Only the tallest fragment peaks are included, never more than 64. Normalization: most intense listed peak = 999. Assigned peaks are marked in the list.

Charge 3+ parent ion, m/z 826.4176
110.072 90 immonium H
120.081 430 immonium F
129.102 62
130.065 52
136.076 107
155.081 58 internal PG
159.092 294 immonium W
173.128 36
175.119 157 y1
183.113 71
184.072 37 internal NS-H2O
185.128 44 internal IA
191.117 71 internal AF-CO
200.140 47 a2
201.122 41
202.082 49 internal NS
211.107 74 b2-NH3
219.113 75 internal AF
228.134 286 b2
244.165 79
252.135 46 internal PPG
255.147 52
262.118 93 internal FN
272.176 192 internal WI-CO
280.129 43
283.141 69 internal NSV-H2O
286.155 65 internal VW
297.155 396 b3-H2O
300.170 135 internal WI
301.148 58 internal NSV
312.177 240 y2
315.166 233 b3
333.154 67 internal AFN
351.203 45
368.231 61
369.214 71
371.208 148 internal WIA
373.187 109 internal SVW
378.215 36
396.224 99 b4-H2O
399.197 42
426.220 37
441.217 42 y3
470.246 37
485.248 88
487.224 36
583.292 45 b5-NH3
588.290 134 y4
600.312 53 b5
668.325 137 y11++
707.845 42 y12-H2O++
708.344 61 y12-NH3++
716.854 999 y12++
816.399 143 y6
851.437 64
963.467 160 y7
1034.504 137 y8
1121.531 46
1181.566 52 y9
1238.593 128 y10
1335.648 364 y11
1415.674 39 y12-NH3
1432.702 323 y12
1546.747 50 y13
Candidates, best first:
  LNSVWIAFNPPGFAFVEFEHR | near certain, 99%
Elemental formula: C120H165N29O29
Calculated monoisotopic mass: 2476.2328 Da
Mass error: -0.7 ppm
Intensity explained: 86%
Backbone bonds with an ion: 15 of 20
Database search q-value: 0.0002
Protein match: RNA-binding protein Rsf1 (Rsf1, Q24491)
Location: 33-53
Organism: Drosophila melanogaster
Neutral mass: 2476.231 Da

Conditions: In terms of species, the sample is from Drosophila melanogaster. The digesting enzyme was trypsin. Instrument used: Q Exactive. Fragmentation used: HCD.